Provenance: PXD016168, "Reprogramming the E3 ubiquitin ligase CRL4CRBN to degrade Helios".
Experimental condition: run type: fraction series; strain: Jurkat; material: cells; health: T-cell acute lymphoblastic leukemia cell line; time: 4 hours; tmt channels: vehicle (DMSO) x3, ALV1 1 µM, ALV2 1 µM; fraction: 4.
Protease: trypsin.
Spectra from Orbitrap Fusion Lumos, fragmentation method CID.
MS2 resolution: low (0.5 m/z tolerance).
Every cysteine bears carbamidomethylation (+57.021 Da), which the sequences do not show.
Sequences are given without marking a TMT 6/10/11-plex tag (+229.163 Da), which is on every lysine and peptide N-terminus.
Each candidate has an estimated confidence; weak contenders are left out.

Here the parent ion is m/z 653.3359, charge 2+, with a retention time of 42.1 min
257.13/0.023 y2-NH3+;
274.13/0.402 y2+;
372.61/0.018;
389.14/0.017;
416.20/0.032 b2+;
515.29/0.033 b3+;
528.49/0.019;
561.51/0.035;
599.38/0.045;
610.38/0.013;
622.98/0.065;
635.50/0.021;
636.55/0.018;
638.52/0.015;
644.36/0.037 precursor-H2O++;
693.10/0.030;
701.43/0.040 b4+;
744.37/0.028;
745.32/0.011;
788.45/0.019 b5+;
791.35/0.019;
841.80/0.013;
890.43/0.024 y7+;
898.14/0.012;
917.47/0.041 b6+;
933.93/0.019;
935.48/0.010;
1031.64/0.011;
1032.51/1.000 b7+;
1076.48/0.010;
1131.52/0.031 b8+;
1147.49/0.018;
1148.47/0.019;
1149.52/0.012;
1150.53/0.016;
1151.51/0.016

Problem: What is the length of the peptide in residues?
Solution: Peptide length = 9 residues.

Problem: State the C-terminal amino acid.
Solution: Residue: arginine (R).

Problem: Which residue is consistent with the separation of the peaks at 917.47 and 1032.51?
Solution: The residue matching the gap of 115.04 is aspartate (D), residue mass 115.03.

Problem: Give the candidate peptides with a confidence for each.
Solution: GEVWSEDVR, probability 99%

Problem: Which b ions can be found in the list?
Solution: b2, b3, b4, b5, b6, b7 and b8.

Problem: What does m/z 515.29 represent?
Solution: m/z 515.29, ion b3+, the first 3 residues (GEV), charge 1+.

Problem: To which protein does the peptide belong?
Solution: Mitochondrial intermediate peptidase (MIPEP, Q99797), residues 410 to 418.

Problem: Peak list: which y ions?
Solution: y2 and y7.